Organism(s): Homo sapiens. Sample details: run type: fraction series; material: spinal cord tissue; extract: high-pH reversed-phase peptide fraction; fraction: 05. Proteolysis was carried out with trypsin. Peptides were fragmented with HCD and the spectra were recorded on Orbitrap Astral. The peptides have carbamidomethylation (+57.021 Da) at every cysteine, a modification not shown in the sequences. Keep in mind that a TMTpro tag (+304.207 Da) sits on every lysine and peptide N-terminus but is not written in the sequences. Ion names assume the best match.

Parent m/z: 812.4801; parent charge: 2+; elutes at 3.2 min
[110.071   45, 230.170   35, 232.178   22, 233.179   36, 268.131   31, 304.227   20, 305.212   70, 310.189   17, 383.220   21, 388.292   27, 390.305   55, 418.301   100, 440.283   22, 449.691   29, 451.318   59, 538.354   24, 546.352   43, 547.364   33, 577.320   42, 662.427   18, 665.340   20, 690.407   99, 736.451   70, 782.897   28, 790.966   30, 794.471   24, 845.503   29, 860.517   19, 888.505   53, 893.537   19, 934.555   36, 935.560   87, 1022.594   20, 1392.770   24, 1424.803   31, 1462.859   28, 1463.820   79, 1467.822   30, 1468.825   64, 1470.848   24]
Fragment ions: 451.32 -> y1 +K | 538.35 -> y2 +S | 736.45 -> y4 +PT | 934.56 -> y6 +PT | 418.30 -> b1 +L | 546.35 -> b2 +Q | 690.41 -> b4 +GS | 888.51 -> b6 +PT | 390.31 -> a1 | 860.52 -> a6 | 305.21 -> intact tag
What it could be:
  LQGSPTPTSK	0.99
Formula: C59[13C]14H124N14[15N]4O22
Calculated monoisotopic mass: 1622.9489 Da
Precursor mass error: -2.0 ppm
Matched intensity: 40%
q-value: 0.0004
Order taken from the database: G3-S4, P5-T6, P7-T8